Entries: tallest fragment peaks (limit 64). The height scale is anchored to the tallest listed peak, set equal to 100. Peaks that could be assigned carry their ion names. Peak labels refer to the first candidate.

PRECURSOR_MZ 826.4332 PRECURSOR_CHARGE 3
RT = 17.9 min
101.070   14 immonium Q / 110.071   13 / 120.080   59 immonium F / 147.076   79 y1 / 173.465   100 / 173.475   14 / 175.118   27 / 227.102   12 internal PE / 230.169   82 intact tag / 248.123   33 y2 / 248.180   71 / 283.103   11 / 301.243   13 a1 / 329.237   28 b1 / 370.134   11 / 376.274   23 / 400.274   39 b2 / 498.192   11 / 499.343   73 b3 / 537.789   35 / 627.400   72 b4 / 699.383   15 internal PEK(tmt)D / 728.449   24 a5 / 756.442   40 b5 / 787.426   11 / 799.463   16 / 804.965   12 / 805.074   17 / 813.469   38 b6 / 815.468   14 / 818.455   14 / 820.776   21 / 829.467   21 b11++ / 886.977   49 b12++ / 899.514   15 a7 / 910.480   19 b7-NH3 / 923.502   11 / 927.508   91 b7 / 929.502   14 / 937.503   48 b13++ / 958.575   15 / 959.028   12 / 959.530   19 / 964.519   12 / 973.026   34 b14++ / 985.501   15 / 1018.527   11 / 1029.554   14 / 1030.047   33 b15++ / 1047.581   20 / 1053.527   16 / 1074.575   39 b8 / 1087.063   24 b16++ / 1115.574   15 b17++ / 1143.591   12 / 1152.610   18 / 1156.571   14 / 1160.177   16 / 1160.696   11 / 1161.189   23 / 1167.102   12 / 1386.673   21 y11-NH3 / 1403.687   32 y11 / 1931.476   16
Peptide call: (tmt)-VAVQEGNFPEK(tmt)DTANNGTQ (fairly high)
Modifications: a TMT 6/10/11-plex tag on the N-terminus and a TMT 6/10/11-plex tag on K11
Error: +7.2 ppm
Share of listed intensity explained: 60%
From protein: Uncharacterized protein (CTHT_0013550, G0S1G8)
Neutral mass: 2476.278 Da

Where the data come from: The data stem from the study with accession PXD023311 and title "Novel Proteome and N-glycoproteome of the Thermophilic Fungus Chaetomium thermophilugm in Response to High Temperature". Sample from Thermochaetoides thermophila. Protease used: trypsin. Precursors were fragmented using HCD; instrument: Q Exactive Plus.